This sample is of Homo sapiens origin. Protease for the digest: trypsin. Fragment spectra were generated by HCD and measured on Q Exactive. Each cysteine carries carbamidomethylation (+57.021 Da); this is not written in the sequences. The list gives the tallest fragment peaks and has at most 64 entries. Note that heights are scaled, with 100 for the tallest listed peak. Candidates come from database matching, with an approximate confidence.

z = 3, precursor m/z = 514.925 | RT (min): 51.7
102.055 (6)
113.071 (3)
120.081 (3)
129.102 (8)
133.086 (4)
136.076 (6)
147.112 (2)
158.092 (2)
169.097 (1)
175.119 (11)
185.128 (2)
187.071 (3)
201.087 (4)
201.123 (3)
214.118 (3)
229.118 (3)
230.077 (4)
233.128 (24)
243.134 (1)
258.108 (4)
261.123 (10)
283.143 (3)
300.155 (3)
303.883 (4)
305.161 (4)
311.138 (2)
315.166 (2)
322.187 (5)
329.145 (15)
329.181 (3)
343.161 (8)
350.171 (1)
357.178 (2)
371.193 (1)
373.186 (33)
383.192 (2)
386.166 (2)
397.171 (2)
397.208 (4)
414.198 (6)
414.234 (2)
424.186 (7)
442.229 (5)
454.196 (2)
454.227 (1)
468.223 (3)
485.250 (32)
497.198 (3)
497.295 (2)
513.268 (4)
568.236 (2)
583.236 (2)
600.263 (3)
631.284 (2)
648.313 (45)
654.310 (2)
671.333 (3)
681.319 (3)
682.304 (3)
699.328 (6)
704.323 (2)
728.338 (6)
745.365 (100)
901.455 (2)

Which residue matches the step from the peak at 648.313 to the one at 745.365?
The gap is 97.052, which matches proline (P), residue mass 97.053.

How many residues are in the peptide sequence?
Its length is 13 residues.

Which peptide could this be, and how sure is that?
VNDLAEGVPYYFR
Match confidence: 0.99

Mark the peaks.
102.055 Imm-E | 120.081 Imm-F | 136.076 Imm-Y | 158.092 y1-NH3 | 175.119 y1 | 185.128 internal-LA | 187.071 internal-EG | 201.087 internal-AE | 201.123 internal-DL-CO | 214.118 b2 | 229.118 internal-DL | 230.077 internal-ND | 233.128 internal-PY-CO | 258.108 internal-AEG | 261.123 internal-PY | 300.155 internal-DLA | 305.161 y2-NH3 | 311.138 b3-H2O | 322.187 y2 | 329.145 b3 | 343.161 internal-NDL | 357.178 internal-AEGV | 371.193 internal-LAEG | 373.186 y5++ | 383.192 internal-EGVP | 414.198 internal-NDLA | 414.234 a4 | 424.186 internal-PYY | 442.229 b4 | 468.223 y3-NH3 | 485.250 y3 | 513.268 b5 | 631.284 y4-NH3 | 648.313 y4 | 671.333 a7 | 681.319 b7-H2O | 682.304 b7-NH3 | 699.328 b7 | 728.338 y5-NH3 | 745.365 y5 | 901.455 y7

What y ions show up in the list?
y1, y2, y3, y4, y5 and y7.